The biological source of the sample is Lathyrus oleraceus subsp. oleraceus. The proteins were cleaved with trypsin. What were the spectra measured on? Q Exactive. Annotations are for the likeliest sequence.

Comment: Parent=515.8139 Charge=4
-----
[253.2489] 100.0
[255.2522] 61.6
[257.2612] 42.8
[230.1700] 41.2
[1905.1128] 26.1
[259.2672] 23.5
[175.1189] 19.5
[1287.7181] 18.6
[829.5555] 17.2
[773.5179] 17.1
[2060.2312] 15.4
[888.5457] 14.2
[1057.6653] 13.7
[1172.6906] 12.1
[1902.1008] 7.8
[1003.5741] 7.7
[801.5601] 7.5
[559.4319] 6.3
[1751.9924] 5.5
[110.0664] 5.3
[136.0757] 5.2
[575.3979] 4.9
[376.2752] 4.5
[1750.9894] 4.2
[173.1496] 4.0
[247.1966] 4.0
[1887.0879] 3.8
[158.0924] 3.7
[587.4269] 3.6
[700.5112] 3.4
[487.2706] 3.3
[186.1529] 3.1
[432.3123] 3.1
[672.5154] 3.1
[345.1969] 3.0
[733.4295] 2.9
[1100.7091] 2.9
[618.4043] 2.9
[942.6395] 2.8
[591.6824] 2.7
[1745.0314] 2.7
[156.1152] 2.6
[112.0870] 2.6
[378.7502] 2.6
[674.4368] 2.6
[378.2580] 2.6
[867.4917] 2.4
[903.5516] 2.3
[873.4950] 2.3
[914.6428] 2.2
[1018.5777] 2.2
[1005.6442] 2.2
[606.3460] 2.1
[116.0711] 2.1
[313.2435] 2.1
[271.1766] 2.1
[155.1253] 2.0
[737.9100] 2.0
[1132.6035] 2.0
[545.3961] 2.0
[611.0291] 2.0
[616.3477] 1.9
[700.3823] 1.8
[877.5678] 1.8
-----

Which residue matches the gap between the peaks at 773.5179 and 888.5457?
Observed difference: 115.0278. Matching residue: aspartate (D). Residue mass: 115.0269.

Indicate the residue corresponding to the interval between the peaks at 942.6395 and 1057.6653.
The observed gap, 115.0258, agrees with the residue mass of aspartate (D), 115.0269.

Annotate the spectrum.
y1 +R (175.12) | y4 +QK(tmt)L (773.52) | y5 +D (888.55) | y6 +D (1003.57) | y8 2+ +ID (616.35) | b1 +(tmt)-K(tmt) (587.43) | b2 +L (700.51) | b3 +E (829.56) | b4 +I (942.64) | b5 +D (1057.67) | b6 +D (1172.69) | b7 +D (1287.72) | b9 3+ +QK(tmt) (591.68) | y1-NH3 (158.09) | y2-NH3 (271.18) | y4-NH3 2+ (378.75) | a1 (559.43) | a2 (672.52) | a3 (801.56) | a4 (914.64) | prec (2060.23) | Imm-R-NH3 (112.09) | tag ion (230.17)

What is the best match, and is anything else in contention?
{"(tmt)-K(tmt)LEIDDDQK(tmt)LR": 0.99}